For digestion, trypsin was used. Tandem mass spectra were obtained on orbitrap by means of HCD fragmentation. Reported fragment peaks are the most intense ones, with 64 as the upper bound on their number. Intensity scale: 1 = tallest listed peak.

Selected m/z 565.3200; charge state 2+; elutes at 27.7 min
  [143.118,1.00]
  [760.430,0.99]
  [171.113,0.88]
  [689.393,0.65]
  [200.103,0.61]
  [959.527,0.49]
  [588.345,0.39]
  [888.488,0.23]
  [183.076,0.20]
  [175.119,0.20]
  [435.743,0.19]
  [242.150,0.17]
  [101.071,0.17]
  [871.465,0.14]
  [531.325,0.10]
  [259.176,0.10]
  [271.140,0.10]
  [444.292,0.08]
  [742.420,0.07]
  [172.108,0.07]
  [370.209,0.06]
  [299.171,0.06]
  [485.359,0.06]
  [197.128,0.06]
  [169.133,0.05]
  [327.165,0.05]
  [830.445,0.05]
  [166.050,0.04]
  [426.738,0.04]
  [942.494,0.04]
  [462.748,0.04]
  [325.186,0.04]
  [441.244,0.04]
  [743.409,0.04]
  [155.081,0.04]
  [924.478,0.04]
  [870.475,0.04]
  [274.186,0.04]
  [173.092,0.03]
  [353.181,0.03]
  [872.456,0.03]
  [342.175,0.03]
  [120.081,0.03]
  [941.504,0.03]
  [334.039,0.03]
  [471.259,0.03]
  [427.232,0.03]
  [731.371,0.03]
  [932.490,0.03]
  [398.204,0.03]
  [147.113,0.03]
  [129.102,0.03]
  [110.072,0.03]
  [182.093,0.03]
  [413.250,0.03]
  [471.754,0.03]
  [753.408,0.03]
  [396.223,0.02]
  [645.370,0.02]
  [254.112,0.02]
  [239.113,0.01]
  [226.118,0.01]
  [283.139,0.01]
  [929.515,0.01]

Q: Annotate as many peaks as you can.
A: immonium Q 101.071 | a2 143.118 | int AT-H2O 155.081 | b2 171.113 | int AQ-CO 172.108 | int AT 173.092 | y1 175.119 | int AQ 200.103 | b3 242.150 | int AQA 271.140 | y2 274.186 | int VAQ 299.171 | b4-NH3 353.181 | b4 370.209 | a5 413.250 | y9-H2O++ 435.743 | b5 441.244 | y4 444.292 | y10-H2O++ 471.259 | y10-NH3++ 471.754 | y5 531.325 | y6 588.345 | y7 689.393 | y8-H2O 742.420 | y8-NH3 743.409 | y8 760.430 | y9-H2O 870.475 | y9-NH3 871.465 | y9 888.488 | y10-NH3 942.494 | y10 959.527

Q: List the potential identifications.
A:
#1 AVAQATGSGLVR, 99%